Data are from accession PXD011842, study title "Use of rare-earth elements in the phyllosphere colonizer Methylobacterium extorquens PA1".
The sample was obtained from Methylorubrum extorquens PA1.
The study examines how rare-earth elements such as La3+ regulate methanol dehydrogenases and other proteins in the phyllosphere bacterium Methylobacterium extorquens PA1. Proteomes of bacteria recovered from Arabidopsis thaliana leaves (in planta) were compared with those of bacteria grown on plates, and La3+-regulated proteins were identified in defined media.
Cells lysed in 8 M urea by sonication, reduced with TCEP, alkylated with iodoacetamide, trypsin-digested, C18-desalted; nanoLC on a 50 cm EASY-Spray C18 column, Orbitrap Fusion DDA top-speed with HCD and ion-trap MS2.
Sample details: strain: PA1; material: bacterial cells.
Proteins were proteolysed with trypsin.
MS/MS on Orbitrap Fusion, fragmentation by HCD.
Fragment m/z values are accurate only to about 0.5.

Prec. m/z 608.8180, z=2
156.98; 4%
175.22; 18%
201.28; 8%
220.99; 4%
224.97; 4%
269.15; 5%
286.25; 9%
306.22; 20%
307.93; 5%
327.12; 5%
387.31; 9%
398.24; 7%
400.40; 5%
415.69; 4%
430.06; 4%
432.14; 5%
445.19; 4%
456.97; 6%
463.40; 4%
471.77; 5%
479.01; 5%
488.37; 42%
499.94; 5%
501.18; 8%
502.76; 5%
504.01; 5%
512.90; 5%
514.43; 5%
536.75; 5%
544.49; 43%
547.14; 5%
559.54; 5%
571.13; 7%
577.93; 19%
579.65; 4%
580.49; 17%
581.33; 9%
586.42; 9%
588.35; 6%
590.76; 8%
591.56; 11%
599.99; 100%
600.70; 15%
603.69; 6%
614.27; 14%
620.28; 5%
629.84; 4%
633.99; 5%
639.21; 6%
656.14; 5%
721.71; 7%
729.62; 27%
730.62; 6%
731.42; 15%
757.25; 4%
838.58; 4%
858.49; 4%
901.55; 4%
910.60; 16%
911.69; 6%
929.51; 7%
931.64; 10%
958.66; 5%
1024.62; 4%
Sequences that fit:
* EREAAGDTVIR, 0.99
Modified residues: none
Molecular formula: C49H85N17O19
Monoisotopic mass: 1215.6208 Da
Precursor mass error: +0.6 ppm
Intensity explained: 49%
Cleavages seen: 7 of 10
Neutral mass: 1215.621 Da
Fragment assignments: 175.22 [y1]; 269.15 [b2-NH3]; 286.25 [b2]; 387.31 [y3 or a3]; 398.24 [b3-NH3]; 488.37 [y4]; 544.49 [y10²⁺]; 586.42 [y5-NH3]; 599.99 [parent-H2O²⁺]; 600.70 [parent-NH3²⁺]; 614.27 [b6]; 731.42 [y7]; 901.55 [a9]; 929.51 [b9]; 931.64 [y9]; 1024.62 [b10-H2O]